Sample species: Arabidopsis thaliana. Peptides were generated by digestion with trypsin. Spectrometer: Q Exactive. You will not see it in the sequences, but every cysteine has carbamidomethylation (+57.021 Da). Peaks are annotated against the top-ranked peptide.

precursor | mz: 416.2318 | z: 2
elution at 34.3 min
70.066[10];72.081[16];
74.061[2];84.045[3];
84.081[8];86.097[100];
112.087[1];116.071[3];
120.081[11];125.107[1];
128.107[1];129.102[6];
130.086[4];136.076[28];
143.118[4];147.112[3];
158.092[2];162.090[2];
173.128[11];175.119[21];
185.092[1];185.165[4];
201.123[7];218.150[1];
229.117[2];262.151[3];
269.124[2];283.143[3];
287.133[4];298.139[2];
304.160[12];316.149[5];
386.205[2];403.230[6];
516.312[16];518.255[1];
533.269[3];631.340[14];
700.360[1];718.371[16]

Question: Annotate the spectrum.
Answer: 175.12 y1; 304.16 y2; 403.23 y3; 516.31 y4; 631.34 y5; 718.37 y6; 201.12 b2; 316.15 b3; 158.09 y1-NH3; 287.13 y2-NH3; 386.21 y3-NH3; 700.36 y6-H2O; 298.14 b3-H2O; 173.13 a2; 229.12 internal DL; 72.08 Imm-V; 84.05 Imm-E-H2O; 86.10 Imm-L/I; 112.09 Imm-R-NH3

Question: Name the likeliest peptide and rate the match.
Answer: LSDLVER [0.99]

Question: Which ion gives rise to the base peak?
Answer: The m/z 86.097 peak is Imm-L/I, meaning the immonium ion of leucine or isoleucine.

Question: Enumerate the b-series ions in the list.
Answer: b2 and b3.

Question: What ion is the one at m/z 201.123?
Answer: m/z 201.123 is labelled b2, which refers to the first 2 residues (LS), charge 1+.